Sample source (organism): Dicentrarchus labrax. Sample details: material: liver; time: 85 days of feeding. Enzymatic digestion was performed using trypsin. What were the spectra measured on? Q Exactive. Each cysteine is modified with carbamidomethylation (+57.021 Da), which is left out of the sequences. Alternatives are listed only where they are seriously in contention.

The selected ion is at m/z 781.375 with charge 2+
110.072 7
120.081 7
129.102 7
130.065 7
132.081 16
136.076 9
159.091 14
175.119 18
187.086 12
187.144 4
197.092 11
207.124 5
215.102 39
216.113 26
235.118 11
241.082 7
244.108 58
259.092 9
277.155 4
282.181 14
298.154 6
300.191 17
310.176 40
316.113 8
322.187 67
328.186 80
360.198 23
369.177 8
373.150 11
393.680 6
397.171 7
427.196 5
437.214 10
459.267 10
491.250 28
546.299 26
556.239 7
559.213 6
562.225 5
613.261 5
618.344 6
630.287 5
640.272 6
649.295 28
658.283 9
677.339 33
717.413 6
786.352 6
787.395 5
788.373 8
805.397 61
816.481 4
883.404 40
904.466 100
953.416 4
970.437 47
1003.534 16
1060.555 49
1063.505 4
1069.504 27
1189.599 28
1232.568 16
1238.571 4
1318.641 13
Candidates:
  GWEEGVVQMSVGQR (prob. 0.99)
PTMs: none
Molecular formula: C66H104N20O22S
Monoisotopic mass: 1560.7355 Da
Share of listed intensity explained: 46%
Taxon: Dicentrarchus labrax
Order not fixed by the main ion series: G1-W2, G12-Q13
Annotated peaks:
904.466 y8
805.397 y7
244.108 b2
1060.555 y10
677.339 y6
1189.599 y11
216.113 a2
546.299 y5
360.198 y3
175.119 y1
1003.534 y9
159.091 Imm-W
1318.641 y12
373.150 b3
459.267 y4
658.283 b6
259.092 internal EE
788.373 y7-NH3
316.113 internal EEG
241.082 internal EE-H2O
640.272 b6-H2O
559.213 b5
630.287 a6
787.395 y7-H2O